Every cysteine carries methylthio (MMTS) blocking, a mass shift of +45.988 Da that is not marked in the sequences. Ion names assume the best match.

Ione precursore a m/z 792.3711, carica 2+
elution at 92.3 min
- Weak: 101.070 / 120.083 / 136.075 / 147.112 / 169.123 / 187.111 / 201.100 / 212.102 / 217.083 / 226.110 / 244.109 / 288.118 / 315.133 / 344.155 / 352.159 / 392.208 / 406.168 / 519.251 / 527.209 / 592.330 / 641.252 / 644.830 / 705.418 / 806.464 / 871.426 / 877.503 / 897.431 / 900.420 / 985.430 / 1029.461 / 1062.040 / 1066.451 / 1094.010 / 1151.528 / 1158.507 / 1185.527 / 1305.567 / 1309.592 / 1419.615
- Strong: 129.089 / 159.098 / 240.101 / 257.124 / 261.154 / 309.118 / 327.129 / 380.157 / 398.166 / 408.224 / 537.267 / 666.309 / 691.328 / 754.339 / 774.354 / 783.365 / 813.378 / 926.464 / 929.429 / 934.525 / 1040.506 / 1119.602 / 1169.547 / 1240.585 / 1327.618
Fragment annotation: {"y1 +K": 147.11, "y2 +N": 261.15, "y3 +F": 408.22, "y4 +E": 537.27, "y5 +E": 666.31, "y6 +F": 813.38, "y7 +I": 926.46, "y8 +N": 1040.51, "y9 +E": 1169.55, "y10 +A": 1240.59, "y11 +S": 1327.62, "b2 +QQ": 257.12, "b3 +S": 344.16, "y4-H2O": 519.25, "y9-H2O": 1151.53, "b2-NH3": 240.10, "b3-NH3": 327.13, "b4-NH3": 398.17, "b5-NH3": 527.21, "b6-NH3": 641.25, "b7-NH3": 754.34, "b8-H2O": 900.42, "b9-H2O": 1029.46, "b10-H2O": 1158.51, "b11-H2O": 1305.57, "b12-H2O": 1419.62, "a1": 101.07, "precursor-H2O²⁺": 783.37, "int. SAE": 288.12, "Imm-F": 120.08}
Hits:
1. QQSAENIFEEFNK, near certain, 99%
Modifications: none
Chemical formula: C69H102N18O25
Calculated monoisotopic mass: 1582.7264 Da
Share of listed intensity explained: 64%
Protein match: AP180 N-terminal homology (ANTH) domain-containing protein (POCTA_138.1.T0260066, A0A8S1TK32)
Residues: 190-202
Neutral mass: 1582.728 Da

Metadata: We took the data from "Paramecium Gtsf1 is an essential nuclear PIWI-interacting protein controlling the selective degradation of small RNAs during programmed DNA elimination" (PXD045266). Derived from Paramecium triaurelia. The sample: strain: 51; material: whole cells; time: about 1.5 h before onset of autogamy; extract: anti-FLAG immunoprecipitation. Peptides were produced with trypsin as the protease. Recorded on LTQ Orbitrap Elite.